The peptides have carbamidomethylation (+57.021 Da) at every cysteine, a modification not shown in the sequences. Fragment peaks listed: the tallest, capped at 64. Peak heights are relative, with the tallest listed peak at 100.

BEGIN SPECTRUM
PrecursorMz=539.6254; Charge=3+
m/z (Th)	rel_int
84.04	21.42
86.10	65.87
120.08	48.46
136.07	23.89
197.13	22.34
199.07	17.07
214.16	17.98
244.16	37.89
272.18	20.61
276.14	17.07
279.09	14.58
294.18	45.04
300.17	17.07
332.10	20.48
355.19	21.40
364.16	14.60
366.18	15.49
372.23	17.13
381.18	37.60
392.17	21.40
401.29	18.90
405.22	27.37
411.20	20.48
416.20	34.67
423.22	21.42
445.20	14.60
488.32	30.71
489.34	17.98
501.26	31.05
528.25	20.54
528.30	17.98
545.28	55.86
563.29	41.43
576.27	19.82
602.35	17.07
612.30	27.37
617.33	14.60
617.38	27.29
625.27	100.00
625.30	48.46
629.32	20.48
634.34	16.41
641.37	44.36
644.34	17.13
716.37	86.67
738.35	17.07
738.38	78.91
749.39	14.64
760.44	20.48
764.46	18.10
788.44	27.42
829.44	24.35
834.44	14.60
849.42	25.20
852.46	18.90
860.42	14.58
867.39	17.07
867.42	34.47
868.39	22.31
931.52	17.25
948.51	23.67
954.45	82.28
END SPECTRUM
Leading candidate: VLEWLFISQEQPK - 0.99
Molecular formula: C77H117N17O21
Theoretical neutral mass: 1615.8610 Da
Share of listed intensity explained: 25%
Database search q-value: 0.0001
Taxon: Homo sapiens
Measured neutral mass: 1615.854 Da
Stretches of unproven order: V1-L5, P12-K13
Fragment ions:
m/z 84.04: Imm-E-H2O
m/z 86.10: Imm-L/I
m/z 244.16: y2
m/z 355.19: y3-NH3
m/z 372.23: y3
m/z 501.26: y4
m/z 612.30: y5-NH3
m/z 629.32: y5
m/z 641.37: b5
m/z 716.37: y6
m/z 760.44: a6
m/z 788.44: b6
m/z 829.44: y7

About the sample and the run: The material is from Homo sapiens. Experimental condition: material: induced pluripotent stem cells; strain: 32R1-P32. Cleaved with trypsin. Measured on TripleTOF 5600.